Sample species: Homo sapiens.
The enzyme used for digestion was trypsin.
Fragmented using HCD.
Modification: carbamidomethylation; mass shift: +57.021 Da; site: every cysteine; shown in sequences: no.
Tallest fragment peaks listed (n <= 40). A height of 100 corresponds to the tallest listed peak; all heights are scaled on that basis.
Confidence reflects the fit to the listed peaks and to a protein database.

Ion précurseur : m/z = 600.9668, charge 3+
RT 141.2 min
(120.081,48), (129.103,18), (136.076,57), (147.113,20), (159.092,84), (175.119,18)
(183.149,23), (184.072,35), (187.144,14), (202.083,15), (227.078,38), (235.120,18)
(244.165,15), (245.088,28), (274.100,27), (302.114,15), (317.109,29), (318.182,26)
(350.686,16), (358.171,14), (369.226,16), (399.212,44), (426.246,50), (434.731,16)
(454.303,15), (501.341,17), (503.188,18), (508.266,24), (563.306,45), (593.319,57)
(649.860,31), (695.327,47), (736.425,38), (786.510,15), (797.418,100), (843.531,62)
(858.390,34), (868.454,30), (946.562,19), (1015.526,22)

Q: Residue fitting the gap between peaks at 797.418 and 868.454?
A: gap=71.036; residue=alanine (A); residue mass=71.037

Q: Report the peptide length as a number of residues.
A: 16 residues.

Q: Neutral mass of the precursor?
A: Subtract 1.00728 from the m/z and multiply the result by 3: 1799.879 Da.

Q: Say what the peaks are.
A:
120.081,imm. F
159.092,imm. W
175.119,y_1
184.072,b_2-H2O
202.083,b_2
235.120,internal-PH
302.114,internal-DW
317.109,b_3
318.182,internal-GLF
350.686,y_6 2+
369.226,y_3
399.212,y_7 2+
426.246,y_4
434.731,y_8 2+
503.188,b_4
508.266,y_9 2+
563.306,y_5
593.319,y_11 2+
649.860,y_12 2+
797.418,y_7
868.454,y_8
1015.526,y_9

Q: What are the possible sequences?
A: [+43.0058]-SADWLGLFAPHHGPPR
P(correct): 0.99

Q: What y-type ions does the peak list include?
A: y1, y3, y4, y5, y6, y7, y8, y9, y11 and y12.

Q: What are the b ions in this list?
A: b2, b3 and b4.

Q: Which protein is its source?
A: Acyl-coenzyme A diphosphatase NUDT19 (NUDT19, A8MXV4), residues 73 to 88.

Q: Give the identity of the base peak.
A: mz=797.418; ion=y_7; description=the last 7 residues (PHHGPPR), charge 1+